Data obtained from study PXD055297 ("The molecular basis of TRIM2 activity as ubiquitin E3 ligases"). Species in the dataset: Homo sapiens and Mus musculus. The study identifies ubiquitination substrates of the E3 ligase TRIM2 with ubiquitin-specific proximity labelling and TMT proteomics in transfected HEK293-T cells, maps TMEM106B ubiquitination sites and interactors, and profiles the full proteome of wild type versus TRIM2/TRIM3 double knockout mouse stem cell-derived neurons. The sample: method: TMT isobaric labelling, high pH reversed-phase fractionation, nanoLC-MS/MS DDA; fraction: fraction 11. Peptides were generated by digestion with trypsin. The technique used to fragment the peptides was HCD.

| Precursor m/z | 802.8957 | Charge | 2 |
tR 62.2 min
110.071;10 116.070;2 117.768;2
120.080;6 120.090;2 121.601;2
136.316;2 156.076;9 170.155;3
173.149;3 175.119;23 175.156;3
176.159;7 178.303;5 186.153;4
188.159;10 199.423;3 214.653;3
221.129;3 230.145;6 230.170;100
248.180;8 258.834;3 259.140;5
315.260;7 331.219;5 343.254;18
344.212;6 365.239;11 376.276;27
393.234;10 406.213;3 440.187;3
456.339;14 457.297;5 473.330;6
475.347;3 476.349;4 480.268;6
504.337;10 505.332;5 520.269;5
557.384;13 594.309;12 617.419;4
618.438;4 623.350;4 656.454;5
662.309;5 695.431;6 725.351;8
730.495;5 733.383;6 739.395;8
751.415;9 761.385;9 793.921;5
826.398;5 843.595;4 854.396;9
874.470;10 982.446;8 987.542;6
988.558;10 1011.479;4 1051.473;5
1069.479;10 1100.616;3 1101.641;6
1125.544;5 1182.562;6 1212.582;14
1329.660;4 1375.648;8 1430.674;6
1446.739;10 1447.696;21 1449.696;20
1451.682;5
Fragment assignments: y(1) at 175.119; y(5) at 623.350; y(6) at 751.415; y(8) at 1011.479; y(9) at 1125.544; y(10) at 1212.582; b(1) at 393.234; b(2) at 480.268; b(3) at 594.309; b(4) at 725.351; b(5) at 854.396; b(6) at 982.446; b(7) at 1069.479; b(8) at 1182.562; b(9) at 1329.660; b(10) at 1430.674; y(2)-17 at 259.140; y(3)-17 at 406.213; b(7)-18 at 1051.473; a(1) at 365.239; a(5) at 826.398; imm. F at 120.080; whole tag at 230.170
Likeliest peptide: (tmt)-YSNMEQSLFTR
ID confidence: 0.90
Formula: C67[13C]4H110N17[15N]O22S; Calculated mass: 1603.7867 Da; Intensity explained: 42%; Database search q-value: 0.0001; Residues the ladder does not order: none